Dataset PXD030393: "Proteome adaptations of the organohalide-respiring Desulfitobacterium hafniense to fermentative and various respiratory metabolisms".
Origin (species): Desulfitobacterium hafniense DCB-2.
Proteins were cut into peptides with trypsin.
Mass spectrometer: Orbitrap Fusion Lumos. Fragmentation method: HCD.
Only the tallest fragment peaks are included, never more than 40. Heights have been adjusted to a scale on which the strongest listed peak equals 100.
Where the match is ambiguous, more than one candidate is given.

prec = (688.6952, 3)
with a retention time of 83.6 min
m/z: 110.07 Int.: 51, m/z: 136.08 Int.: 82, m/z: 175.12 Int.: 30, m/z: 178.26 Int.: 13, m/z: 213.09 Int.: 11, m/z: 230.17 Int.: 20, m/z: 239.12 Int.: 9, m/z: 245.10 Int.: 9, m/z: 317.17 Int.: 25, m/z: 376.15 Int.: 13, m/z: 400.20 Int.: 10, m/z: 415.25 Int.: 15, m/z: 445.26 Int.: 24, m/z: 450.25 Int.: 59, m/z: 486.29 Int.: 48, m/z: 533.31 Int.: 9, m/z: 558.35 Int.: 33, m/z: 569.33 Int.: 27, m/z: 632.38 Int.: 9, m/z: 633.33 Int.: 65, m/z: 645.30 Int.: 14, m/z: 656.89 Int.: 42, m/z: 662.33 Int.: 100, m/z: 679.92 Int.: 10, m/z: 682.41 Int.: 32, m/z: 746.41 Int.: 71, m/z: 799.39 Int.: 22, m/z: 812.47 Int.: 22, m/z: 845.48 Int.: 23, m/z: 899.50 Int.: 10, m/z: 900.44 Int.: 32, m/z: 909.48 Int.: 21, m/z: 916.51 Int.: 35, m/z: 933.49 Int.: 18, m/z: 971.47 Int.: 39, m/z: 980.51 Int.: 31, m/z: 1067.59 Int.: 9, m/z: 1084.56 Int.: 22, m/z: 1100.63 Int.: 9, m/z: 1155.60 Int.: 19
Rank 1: [TMT6plex]-QGAM[Oxidation]LYAIATHPDFQR
Conf.: firm, 99%
Alternatives: none close
Modifications: a TMT 6/10/11-plex tag on the N-terminus and oxidation on M4
Calculated monoisotopic mass: 2063.0461 Da
Mass error: +8.5 ppm
Protein: GCN5-related N-acetyltransferase (Dhaf_2383, B8FTH8)
Residues: 74-89
Organism: Desulfitobacterium hafniense
Order not fixed by the main ion series: Q1-G2, P12-D13, F14-Q15
Labelled peaks: 662.33 (y5+); 136.08 (Imm-Y); 746.41 (b5+); 633.33 (b4+); 450.25 (y3+); 110.07 (Imm-H); 486.29 (b3+); 971.47 (y8+); 916.51 (b7-CH4SO+); 900.44 (y7+); 682.41 (b5-CH4SO+); 980.51 (b7+); 175.12 (y1+); 569.33 (b4-CH4SO+); 845.48 (b6-CH4SO+); 799.39 (y6+); 1084.56 (y9+); 909.48 (b6+); 230.17 (intact tag); 1155.60 (y10+); 415.25 (b2+); 645.30 (y5-NH3+); 213.09 (int. PD); 400.20 (y6++); 239.12 (int. TH); 1100.63 (b9-CH4SO+)